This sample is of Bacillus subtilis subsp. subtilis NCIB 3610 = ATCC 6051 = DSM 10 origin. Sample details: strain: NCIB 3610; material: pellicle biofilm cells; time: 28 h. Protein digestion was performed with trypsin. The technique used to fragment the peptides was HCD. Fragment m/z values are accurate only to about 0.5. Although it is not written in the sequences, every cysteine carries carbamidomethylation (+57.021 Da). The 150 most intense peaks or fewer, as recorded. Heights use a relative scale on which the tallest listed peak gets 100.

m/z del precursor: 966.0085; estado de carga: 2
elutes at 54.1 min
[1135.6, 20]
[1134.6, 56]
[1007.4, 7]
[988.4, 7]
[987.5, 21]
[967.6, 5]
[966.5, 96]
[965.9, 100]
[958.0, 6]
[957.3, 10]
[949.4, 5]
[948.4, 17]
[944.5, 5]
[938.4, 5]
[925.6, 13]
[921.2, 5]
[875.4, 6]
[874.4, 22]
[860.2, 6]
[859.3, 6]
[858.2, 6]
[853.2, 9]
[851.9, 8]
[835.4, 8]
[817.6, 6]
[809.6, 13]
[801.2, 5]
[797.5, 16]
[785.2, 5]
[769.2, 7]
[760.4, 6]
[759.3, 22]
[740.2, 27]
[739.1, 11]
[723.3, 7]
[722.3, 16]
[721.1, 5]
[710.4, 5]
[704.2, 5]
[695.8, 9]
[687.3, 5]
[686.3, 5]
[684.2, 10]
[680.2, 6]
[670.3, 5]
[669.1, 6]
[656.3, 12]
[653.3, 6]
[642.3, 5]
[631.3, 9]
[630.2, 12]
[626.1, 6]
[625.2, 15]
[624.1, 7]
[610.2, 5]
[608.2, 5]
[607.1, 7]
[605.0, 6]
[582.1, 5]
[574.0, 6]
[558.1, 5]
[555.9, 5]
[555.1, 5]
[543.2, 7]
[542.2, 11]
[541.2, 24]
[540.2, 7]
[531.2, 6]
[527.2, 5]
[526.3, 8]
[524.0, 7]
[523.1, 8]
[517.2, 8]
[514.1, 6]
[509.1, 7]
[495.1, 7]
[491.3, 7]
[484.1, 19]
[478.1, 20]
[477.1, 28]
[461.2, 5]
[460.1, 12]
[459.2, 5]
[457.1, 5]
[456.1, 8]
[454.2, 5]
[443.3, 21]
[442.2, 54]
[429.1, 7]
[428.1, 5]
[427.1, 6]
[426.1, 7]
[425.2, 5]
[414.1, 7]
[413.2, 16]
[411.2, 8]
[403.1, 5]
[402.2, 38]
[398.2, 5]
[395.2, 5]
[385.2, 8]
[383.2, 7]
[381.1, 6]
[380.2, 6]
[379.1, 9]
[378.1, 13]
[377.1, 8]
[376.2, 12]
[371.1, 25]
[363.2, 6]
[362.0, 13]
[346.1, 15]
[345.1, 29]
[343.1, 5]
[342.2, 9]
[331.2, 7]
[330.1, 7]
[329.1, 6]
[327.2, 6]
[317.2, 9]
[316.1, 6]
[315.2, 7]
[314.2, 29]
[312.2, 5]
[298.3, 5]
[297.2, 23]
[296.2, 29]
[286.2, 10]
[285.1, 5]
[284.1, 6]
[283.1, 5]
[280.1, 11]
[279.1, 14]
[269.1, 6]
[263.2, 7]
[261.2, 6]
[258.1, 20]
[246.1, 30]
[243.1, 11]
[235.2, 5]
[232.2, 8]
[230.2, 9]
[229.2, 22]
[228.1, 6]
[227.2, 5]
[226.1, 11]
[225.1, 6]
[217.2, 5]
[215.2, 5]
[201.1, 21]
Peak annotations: 225.1 -> b2-H2O | 226.1 -> b2-NH3 | 243.1 -> b2 | 286.2 -> a3 | 296.2 -> b3-H2O | 314.2 -> b3 | 331.2 -> y3 | 383.2 -> a4 | 385.2 -> y4-NH3 | 402.2 -> y4 | 403.1 -> y4 M+1 | 411.2 -> b4 | 517.2 -> y5 | 656.3 -> a6 | 684.2 -> b6 | 759.3 -> y7 | 760.4 -> y7 M+1 | 874.4 -> y8 | 875.4 -> y8 M+1 | 944.5 -> b8 | 987.5 -> y9 | 988.4 -> y9 M+1 | 1134.6 -> y10 | 1135.6 -> y10 M+1
Sequence: KNAPCLIFIDEIDAVGR (prob. 99%)
Theoretical neutral mass: 1929.9982 Da | Error: +2.2 ppm | Bond coverage: 11 of 16 | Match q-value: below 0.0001 | Protein match: ATP-dependent zinc metalloprotease FtsH (ftsH, P37476) | Location: 251-267 | Taxon: Bacillus subtilis | Neutral mass: 1930.002 Da